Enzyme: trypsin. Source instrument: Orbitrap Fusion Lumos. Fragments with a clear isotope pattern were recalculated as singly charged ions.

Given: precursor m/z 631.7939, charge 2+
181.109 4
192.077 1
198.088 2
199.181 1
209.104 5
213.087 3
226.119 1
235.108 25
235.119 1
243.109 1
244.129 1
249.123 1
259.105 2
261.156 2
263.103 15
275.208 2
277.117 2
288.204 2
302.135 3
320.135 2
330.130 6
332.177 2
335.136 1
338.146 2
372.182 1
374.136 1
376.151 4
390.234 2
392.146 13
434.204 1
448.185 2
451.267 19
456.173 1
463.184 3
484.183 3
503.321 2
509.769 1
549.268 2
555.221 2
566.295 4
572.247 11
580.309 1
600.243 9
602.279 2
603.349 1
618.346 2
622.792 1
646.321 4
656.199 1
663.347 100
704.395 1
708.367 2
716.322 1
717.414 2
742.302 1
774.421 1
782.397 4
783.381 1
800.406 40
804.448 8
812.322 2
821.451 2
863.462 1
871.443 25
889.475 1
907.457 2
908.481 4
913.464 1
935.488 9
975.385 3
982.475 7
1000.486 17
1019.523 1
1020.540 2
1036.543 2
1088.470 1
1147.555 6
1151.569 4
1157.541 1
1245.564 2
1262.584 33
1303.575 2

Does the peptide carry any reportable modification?
No.

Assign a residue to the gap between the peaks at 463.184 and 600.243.
Observed difference: 137.059. Matching residue: histidine (H). Residue mass: 137.059.

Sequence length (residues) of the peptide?
The peptide has 10 residues.

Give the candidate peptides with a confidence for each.
DFEAHPDYIR
Confidence: 99%
Alternative assignments: none in contention

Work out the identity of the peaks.
- 181.109: int AH-CO
- 209.104: int AH
- 213.087: int PD
- 235.108: a2
- 235.119: int HP
- 249.123: int FE-CO
- 263.103: b2
- 277.117: int FE
- 288.204: y2
- 320.135: int EAH-H2O
- 332.177: y5²⁺
- 338.146: int EAH
- 374.136: b3-H2O
- 376.151: int PDY
- 392.146: b3
- 451.267: y3
- 463.184: b4
- 549.268: y4-NH3
- 566.295: y4
- 572.247: a5
- 600.243: b5
- 622.792: prec-H2O²⁺
- 646.321: y5-NH3
- 663.347: y5
- 782.397: y6-H2O
- 783.381: y6-NH3
- 800.406: y6
- 812.322: b7
- 871.443: y7
- 975.385: b8
- 982.475: y8-H2O
- 1000.486: y8
- 1088.470: b9
- 1147.555: y9
- 1262.584: prec

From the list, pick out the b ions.
b2, b3, b4, b5, b7, b8 and b9.